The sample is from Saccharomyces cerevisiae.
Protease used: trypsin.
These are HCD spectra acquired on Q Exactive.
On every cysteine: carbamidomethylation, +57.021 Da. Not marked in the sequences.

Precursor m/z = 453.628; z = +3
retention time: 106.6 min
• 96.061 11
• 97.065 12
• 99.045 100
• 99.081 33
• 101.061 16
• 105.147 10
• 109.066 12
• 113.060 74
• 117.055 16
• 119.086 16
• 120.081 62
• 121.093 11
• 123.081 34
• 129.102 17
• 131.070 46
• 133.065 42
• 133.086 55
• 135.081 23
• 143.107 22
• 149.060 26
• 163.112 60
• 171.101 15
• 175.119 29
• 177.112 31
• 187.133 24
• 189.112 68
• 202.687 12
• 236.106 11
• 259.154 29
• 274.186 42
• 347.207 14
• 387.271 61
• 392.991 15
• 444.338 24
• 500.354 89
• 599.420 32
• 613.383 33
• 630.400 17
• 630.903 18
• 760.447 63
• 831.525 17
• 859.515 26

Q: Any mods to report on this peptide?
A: No reportable modification.

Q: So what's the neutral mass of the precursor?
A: The value is 1357.862 Da, the product of (m/z − 1.00728) and 3.

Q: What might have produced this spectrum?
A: VFRPLFVILVR
Chance of being right: 0.99
Could also be: n/a

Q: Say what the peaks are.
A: 120.081 is Imm-F; 175.119 is y1; 274.186 is y2; 387.271 is y3; 500.354 is y4; 599.420 is y5; 613.383 is b5; 630.400 is y10^2; 630.903 is y10^2 iso1; 760.447 is b6; 831.525 is a7; 859.515 is b7

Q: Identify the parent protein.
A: U3 small nucleolar RNA-associated protein 10 (UTP10, P42945), residues 1543 to 1553.